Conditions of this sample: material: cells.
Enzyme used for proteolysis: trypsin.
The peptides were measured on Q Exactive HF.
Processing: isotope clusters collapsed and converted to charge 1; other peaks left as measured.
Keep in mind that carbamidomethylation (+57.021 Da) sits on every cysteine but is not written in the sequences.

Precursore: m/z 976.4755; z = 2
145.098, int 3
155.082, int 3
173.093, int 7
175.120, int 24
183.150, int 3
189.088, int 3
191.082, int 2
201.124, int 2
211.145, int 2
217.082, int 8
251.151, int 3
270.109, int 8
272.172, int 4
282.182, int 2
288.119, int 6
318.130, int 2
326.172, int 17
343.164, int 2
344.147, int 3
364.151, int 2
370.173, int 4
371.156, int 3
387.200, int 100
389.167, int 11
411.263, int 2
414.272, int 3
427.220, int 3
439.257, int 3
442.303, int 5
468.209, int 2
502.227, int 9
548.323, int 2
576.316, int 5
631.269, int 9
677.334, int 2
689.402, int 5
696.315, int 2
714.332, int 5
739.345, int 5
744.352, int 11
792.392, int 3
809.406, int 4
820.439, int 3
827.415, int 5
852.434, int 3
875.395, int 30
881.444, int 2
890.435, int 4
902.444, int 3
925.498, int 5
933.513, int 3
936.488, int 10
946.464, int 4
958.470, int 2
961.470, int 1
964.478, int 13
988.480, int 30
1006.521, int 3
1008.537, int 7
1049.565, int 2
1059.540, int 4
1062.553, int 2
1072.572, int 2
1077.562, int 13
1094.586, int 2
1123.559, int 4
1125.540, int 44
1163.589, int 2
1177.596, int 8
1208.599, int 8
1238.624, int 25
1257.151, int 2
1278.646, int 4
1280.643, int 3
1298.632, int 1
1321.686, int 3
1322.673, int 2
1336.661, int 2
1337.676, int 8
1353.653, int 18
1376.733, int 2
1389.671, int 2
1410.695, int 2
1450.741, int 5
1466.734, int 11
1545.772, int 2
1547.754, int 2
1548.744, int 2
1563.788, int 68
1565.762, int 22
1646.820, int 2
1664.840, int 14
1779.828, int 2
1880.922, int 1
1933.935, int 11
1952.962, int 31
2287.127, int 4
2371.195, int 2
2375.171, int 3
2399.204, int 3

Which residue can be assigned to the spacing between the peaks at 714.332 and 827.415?
Subtraction gives 113.083, which matches the residue mass of leucine or isoleucine (L/I) (113.084).

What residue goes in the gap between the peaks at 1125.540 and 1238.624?
The gap is 113.084, which matches leucine or isoleucine (L/I), residue mass 113.084.

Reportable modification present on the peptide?
No modifications to list.

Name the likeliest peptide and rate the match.
ATDTPLDLHLMIEDPDR
Match probability: 99%

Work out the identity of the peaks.
175.120 y1; 387.200 y3; 502.227 y4; 631.269 y5; 744.352 y6; 875.395 y7; 988.480 y8; 1125.540 y9; 1238.624 y10; 1353.653 y11; 677.334 y11^2+; 1466.734 y12; 1563.788 y13; 1664.840 y14; 890.435 y15^2+; 1880.922 y16; 173.093 b2; 288.119 b3; 389.167 b4; 714.332 b7; 827.415 b8; 964.478 b9; 1077.562 b10; 1208.599 b11; 1321.686 b12; 1450.741 b13; 1565.762 b14; 370.173 y3-NH3; 1545.772 y13-H2O; 1646.820 y14-H2O; 155.082 b2-H2O; 270.109 b3-H2O; 371.156 b4-H2O; 468.209 b5-H2O; 696.315 b7-H2O; 809.406 b8-H2O; 946.464 b9-H2O; 1059.540 b10-H2O; 1547.754 b14-H2O; 145.098 a2; 1049.565 a10; 183.150 int(PL-CO); 189.088 int(TD-CO); 211.145 int(PL); 217.082 int(TD); 251.151 int(LH); 318.130 int(TDT); 326.172 int(PLD); 427.220 int(DTPL); 439.257 int(PLDL); 576.316 int(PLDLH); 689.402 int(PLDLHL); 1548.744 b14-H2O isotope

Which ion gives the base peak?
Peak at m/z 387.200, assigned y3: the last 3 residues (PDR), charge 1+.

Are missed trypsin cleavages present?
None present.